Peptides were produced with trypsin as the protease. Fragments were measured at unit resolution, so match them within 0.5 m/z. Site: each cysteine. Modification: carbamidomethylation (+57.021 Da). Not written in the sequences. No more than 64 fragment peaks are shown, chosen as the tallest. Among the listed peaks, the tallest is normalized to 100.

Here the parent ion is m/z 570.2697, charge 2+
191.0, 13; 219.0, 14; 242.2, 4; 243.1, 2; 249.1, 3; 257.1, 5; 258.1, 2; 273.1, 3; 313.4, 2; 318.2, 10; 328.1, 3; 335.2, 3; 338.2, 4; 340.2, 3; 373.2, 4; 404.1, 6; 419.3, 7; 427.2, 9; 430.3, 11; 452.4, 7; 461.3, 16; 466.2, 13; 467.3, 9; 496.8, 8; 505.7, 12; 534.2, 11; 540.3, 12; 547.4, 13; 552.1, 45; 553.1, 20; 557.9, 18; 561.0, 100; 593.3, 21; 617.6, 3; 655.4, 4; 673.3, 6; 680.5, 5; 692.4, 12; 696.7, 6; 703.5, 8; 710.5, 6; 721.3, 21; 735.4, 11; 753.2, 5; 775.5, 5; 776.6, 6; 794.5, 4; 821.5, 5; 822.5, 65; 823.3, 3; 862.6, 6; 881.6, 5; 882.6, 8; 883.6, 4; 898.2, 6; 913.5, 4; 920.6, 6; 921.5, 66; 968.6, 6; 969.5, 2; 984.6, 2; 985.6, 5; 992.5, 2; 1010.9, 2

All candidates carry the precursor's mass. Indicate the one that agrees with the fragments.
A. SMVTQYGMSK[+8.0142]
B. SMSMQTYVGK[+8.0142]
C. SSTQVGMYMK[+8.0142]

A, sequence SMVTQYGMSK[+8.0142].

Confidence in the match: 0.99
Fragment ions: 561.0 -> p-H2O²⁺ | 921.5 -> y8 | 822.5 -> y7 | 593.3 -> y5 | 721.3 -> y6 | 461.3 -> y8²⁺ | 219.0 -> b2 | 191.0 -> a2 | 547.4 -> b5 | 692.4 -> b6-H2O | 430.3 -> y4 | 318.2 -> b3 | 419.3 -> b4 | 710.5 -> b6 | 985.6 -> b9 | 373.2 -> y3 | 242.2 -> y2 | 823.3 -> y7 iso1